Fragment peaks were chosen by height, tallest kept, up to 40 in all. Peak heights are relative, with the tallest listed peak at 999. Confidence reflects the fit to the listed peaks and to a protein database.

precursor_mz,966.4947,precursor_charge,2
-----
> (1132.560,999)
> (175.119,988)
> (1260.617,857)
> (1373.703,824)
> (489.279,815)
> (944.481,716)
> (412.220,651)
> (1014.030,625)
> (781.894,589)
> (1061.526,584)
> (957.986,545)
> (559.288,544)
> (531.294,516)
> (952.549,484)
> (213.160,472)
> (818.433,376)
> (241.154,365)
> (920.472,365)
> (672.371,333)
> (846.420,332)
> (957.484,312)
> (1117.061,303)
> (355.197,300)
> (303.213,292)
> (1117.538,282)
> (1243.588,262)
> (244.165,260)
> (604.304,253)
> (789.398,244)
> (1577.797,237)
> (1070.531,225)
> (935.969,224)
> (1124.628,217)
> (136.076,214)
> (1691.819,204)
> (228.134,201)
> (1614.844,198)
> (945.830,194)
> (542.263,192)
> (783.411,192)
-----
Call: [Delta:H(2)C(2)]-TLNGFLQANETIDGEKR, more likely than not
Fragment annotation: y1+ at 175.119, y2+ at 303.213, y4+ at 489.279, y5+ at 604.304, y7+ at 818.433, y9+ at 1061.526, y10+ at 1132.560, y11+ at 1260.617, y12+ at 1373.703, y14+ at 1577.797, y14++ at 789.398, y15+ at 1691.819, y15++ at 846.420, b2+ at 241.154, b3+ at 355.197, b4+ at 412.220, b5+ at 559.288, b6+ at 672.371, y11-NH3+ at 1243.588, b5-NH3+ at 542.263, b7-NH3+ at 783.411, a2+ at 213.160, a5+ at 531.294, p-H2O++ at 957.484, p-NH3++ at 957.986, LN internal at 228.134

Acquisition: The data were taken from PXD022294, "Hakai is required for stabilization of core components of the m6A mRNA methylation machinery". The analysed material came from Drosophila melanogaster. The sample: strain: S2R+; material: cells; genotype: control knockdown (lacZ dsRNA). Proteins were digested with trypsin. Recorded with HCD fragmentation (instrument: Q Exactive Plus).